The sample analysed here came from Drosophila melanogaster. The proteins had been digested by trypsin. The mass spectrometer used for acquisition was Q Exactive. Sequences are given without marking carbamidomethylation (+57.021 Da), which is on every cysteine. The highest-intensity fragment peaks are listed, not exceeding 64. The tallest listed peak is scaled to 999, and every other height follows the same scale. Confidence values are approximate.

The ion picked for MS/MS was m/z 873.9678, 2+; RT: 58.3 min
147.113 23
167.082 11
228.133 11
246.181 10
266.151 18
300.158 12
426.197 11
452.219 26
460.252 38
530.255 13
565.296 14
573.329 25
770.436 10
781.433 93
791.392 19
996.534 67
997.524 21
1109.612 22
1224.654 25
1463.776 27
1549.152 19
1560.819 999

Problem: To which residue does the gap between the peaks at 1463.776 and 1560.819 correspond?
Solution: The spacing comes out at 97.043. That corresponds to proline (P), residue mass 97.053.

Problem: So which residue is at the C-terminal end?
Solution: Residue: lysine (K).

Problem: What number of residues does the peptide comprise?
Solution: The peptide has 17 residues.

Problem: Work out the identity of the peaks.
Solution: 147.11 y1; 246.18 y2; 770.44 y7; 996.53 y9; 1109.61 y10; 1224.65 y11; 1463.78 y14; 1560.82 y15; 266.15 b3-H2O; 300.16 internal ADL; 426.20 internal EPQA; 565.30 internal PPAADL

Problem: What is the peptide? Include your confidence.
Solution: {"VSPPAADLPEPQAEVVK": "very strong"}

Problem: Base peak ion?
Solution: The m/z 1560.819 peak is y15, meaning the last 15 residues (PPAADLPEPQAEVVK), charge 1+.

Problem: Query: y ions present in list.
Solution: y1, y2, y7, y9, y10, y11, y14 and y15.

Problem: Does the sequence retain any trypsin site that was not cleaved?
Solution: Missed cleavages: none.